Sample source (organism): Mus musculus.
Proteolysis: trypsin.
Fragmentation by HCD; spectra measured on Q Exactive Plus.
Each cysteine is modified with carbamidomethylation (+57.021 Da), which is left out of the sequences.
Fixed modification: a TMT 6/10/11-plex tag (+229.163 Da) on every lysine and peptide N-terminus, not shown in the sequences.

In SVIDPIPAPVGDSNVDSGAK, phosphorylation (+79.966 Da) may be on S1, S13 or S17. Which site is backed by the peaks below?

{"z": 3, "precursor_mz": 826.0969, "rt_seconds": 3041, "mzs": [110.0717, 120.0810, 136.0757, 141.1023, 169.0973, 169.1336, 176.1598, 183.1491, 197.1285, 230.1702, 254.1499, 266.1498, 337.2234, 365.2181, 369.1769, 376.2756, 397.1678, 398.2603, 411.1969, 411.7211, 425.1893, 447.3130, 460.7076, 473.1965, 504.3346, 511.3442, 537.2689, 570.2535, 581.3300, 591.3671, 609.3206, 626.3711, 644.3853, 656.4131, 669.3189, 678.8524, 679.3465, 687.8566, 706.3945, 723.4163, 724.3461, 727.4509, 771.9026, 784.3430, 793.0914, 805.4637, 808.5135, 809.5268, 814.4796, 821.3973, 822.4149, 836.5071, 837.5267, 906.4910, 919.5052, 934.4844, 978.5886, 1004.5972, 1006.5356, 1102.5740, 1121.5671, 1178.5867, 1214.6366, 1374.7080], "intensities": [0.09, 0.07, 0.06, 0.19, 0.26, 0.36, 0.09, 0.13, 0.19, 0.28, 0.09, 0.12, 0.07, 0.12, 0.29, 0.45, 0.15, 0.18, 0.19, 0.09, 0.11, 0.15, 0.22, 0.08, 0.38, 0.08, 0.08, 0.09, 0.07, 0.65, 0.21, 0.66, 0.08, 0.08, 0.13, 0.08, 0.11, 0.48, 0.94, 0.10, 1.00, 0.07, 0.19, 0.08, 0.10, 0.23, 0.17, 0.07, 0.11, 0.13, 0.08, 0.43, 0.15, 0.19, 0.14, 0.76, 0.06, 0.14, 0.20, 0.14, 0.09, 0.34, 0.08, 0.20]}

A fit to y12++ at 687.8566, b4 at 724.3461 and b6 at 934.4844 is obtained with S1 and not with S13. With the modification on S1 there is a fit to y5 at 706.3945, b4 at 724.3461 and b6 at 934.4844; with it on S17 there is not. The site turns out to be S1: S[Phospho]VIDPIPAPVGDSNVDSGAK.

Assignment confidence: almost certain
Assignments:
internal PA-CO 141.1023
internal PA 169.0973
internal PV-CO 169.1336
internal PV 197.1285
tag ion 230.1702
internal PVG 254.1499
internal PAP 266.1498
internal PAPV 365.2181
a1 369.1769
y1 376.2756
b1 397.1678
b2-H3PO4 398.2603
y2 447.3130
y3 504.3346
b3-H3PO4 511.3442
internal PAPVGD 537.2689
internal PVGDSN 570.2535
a3 581.3300
y4 591.3671
b3 609.3206
b4-H3PO4 626.3711
y12-H2O++ 678.8524
y12-NH3++ 679.3465
y12++ 687.8566
y5 706.3945
b4 724.3461
y14++ 771.9026
y6 805.4637
b5 821.3973
b6-H3PO4 836.5071
a6 906.4910
y7 919.5052
b6 934.4844
b8-H3PO4 1004.5972
y8 1006.5356
b8 1102.5740
y9 1121.5671
y10 1178.5867
y12 1374.7080